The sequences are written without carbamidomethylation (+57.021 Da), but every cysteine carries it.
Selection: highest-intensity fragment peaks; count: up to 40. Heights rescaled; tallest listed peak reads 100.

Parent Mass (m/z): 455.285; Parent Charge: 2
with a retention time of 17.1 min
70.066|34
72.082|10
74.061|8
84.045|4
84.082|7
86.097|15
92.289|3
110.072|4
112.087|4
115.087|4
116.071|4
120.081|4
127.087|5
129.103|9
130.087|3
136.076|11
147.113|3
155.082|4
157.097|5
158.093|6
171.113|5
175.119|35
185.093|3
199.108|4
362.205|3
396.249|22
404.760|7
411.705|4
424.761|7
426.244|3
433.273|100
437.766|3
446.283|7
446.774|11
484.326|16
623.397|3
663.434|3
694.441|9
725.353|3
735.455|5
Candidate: TPARPVLR
Estimated probability: 0.95
PTMs: none; Formula: C40H72N14O10; Intensity explained: 51%; Protein's organism: Gibberella zeae; Neutral mass: 908.555 Da
What each peak is:
70.066|34 = immonium P
72.082|10 = immonium V
74.061|8 = a1
84.045|4 = ?
84.082|7 = ?
86.097|15 = immonium L/I
92.289|3 = ?
110.072|4 = ?
112.087|4 = immonium R-NH3
115.087|4 = ?
116.071|4 = ?
120.081|4 = ?
127.087|5 = ?
129.103|9 = ?
130.087|3 = ?
136.076|11 = ?
147.113|3 = ?
155.082|4 = ?
157.097|5 = ?
158.093|6 = y1-NH3
171.113|5 = a2
175.119|35 = y1
185.093|3 = ?
199.108|4 = b2
362.205|3 = ?
396.249|22 = y7-NH3++
404.760|7 = y7++
411.705|4 = ?
424.761|7 = ?
426.244|3 = b4
433.273|100 = ?
437.766|3 = ?
446.283|7 = precursor-H2O++
446.774|11 = precursor-NH3++
484.326|16 = y4
623.397|3 = y5-NH3
663.434|3 = ?
694.441|9 = y6-NH3
725.353|3 = ?
735.455|5 = b7

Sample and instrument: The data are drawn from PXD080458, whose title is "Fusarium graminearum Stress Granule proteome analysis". Sample source (organism): Fusarium graminearum. Recorded for this sample: extract: stress granule-enriched fraction. The proteins were cleaved with trypsin. Spectra were acquired on Q Exactive.